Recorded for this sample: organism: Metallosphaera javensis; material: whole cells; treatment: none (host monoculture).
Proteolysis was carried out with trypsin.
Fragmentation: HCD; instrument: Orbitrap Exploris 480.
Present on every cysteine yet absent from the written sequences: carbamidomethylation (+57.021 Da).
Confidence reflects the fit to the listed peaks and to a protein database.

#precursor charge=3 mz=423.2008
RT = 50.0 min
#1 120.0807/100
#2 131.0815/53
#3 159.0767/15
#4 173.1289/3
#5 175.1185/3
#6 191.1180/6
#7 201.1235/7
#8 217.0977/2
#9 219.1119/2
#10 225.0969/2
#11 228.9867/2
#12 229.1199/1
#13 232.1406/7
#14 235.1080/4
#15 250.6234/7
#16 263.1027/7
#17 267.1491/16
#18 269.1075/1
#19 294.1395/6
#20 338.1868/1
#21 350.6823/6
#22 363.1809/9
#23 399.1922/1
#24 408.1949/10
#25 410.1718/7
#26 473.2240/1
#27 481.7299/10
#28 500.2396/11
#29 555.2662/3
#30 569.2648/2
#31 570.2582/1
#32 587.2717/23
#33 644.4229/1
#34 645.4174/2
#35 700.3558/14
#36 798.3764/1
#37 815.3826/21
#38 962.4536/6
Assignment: SAFFDLSHMGR (0.99)
PTMs: none | Error: -0.8 ppm | Matched intensity: 93% | Order not fixed by the main ion series: S1-A2
Peaks accounted for: 120.0807 imm(F) | 131.0815 a2 | 159.0767 b2 | 173.1289 internal-LS-CO | 175.1185 y1 | 191.1180 internal-AF-CO | 201.1235 internal-LS | 219.1119 internal-AF | 225.0969 internal-SH | 229.1199 internal-DL | 232.1406 y2 | 235.1080 internal-FD-CO | 250.6234 y4²⁺ | 263.1027 internal-FD | 269.1075 internal-HM | 294.1395 y5²⁺ | 350.6823 y6²⁺ | 363.1809 y3 | 399.1922 y7-H2O²⁺ | 408.1949 y7²⁺ | 410.1718 internal-FFD | 481.7299 y8²⁺ | 500.2396 y4 | 555.2662 y9²⁺ | 569.2648 y5-H2O | 587.2717 y5 | 700.3558 y6 | 815.3826 y7 | 962.4536 y8